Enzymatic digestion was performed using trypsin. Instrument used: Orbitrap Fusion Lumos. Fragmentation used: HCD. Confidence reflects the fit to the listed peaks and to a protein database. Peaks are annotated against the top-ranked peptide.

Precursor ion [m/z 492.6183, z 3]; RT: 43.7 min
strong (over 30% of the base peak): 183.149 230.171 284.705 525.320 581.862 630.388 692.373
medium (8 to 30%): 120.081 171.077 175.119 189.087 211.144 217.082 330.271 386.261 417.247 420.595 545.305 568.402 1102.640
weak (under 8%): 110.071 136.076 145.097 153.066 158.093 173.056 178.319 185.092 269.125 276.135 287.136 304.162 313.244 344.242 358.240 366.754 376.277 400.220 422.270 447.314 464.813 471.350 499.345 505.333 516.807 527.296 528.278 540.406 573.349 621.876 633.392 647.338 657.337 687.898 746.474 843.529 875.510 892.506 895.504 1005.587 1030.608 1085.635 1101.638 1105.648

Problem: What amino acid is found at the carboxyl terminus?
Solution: R = arginine.

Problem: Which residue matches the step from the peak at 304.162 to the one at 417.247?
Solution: The residue matching the gap of 113.085 is leucine or isoleucine (L/I), residue mass 113.084.

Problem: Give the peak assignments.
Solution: F immonium = 120.081 | y1-NH3 = 158.093 | y1 = 175.119 | PL-CO internal = 183.149 | a2 = 189.087 | PL internal = 211.144 | b2 = 217.082 | whole tag = 230.171 | FQ internal = 276.135 | y2-NH3 = 287.136 | y2 = 304.162 | y3-NH3 = 400.220 | y3 = 417.247 | y8+++ = 420.595 | LK[TMT6plex] internal = 471.350 | K[TMT6plex]F internal = 505.333 | y6-NH3++ = 516.807 | y6++ = 525.320 | y4-H2O = 527.296 | y4-NH3 = 528.278 | y4 = 545.305 | PLK[TMT6plex] internal = 568.402 | y7-NH3++ = 573.349 | y7++ = 581.862 | y8-NH3++ = 621.876 | y8++ = 630.388 | K[TMT6plex]FQ internal = 633.392 | y9++ = 687.898 | y5 = 692.373 | LK[TMT6plex]FQ internal = 746.474 | PLK[TMT6plex]FQ internal = 843.529

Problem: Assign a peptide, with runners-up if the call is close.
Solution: TDPLK[TMT6plex]FQIER (prob. 0.99)